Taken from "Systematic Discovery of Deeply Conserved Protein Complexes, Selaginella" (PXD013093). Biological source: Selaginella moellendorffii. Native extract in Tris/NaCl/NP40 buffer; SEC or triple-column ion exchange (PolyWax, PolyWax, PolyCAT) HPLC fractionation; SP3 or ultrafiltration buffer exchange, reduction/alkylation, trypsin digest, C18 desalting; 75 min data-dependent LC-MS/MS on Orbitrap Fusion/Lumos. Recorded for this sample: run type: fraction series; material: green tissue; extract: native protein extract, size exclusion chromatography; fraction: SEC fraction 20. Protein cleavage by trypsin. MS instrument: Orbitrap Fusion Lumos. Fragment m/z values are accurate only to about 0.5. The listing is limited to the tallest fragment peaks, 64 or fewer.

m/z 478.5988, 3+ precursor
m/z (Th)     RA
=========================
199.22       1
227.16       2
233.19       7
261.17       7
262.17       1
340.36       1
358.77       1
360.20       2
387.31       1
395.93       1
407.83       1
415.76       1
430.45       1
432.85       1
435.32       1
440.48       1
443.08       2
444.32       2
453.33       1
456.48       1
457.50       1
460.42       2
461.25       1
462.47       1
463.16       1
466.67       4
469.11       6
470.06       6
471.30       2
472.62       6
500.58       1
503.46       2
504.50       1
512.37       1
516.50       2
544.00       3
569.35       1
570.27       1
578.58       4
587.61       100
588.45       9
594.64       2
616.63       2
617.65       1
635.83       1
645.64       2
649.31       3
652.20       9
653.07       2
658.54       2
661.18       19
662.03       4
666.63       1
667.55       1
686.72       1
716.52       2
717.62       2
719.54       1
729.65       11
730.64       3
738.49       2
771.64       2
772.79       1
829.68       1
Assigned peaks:
y11²⁺ or y5: 587.61
y12²⁺: 661.18
y12-H2O²⁺: 652.20
a2: 233.19
b2: 261.17
y11-H2O²⁺: 578.58
y10²⁺: 544.00
Potential peptides:
1. LFSSGLLEFGHVK, 99%
Molecular formula: C68H104N16O18 | Monoisotopic mass: 1432.7715 Da | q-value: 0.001 | Stretches of unproven order: S4-K13